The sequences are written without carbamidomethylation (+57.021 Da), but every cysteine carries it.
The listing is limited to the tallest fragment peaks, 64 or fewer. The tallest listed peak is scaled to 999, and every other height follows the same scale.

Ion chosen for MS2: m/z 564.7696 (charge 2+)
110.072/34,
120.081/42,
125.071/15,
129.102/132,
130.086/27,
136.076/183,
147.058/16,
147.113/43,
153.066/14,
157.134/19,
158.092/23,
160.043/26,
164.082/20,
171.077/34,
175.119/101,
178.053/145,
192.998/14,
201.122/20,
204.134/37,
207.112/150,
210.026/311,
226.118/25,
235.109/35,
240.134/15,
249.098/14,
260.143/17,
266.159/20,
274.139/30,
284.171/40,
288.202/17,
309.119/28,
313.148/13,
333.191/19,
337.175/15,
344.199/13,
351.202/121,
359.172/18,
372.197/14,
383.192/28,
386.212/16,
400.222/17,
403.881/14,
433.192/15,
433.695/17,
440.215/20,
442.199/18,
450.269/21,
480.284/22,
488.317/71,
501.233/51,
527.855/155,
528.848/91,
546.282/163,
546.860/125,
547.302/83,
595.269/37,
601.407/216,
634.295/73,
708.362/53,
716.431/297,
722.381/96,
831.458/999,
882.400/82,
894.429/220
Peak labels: imm(F) = 120.081; y1-18 = 129.102; y1-17 = 130.086; imm(Y) = 136.076; y1 = 147.113; y2 = 204.134; a2 = 207.112; b2 = 235.109; y3-18 = 333.191; y3 = 351.202; y4 = 450.269; y7 = 722.381; y9 = 894.429
Peptide candidates: {"AYGDSANVFGK": 0.99}
Modifications: none
Elemental formula: C50H73N13O17
Calculated mass: 1127.5247 Da
Mass error: -0.1 ppm
Bonds covered: 6 of 10
Protein's organism: Chlamydomonas reinhardtii
Order not fixed by the main ion series: A1-Y2, G3-D4, S5-N7

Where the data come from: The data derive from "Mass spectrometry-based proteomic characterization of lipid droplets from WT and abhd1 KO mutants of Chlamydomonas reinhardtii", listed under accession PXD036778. organism=Chlamydomonas reinhardtii. Sample details: material: isolated lipid droplets; treatment: nitrogen starvation; genotype: wild type. Proteins were subjected to digestion with trypsin. The experiment used Q Exactive HF as its mass spectrometer.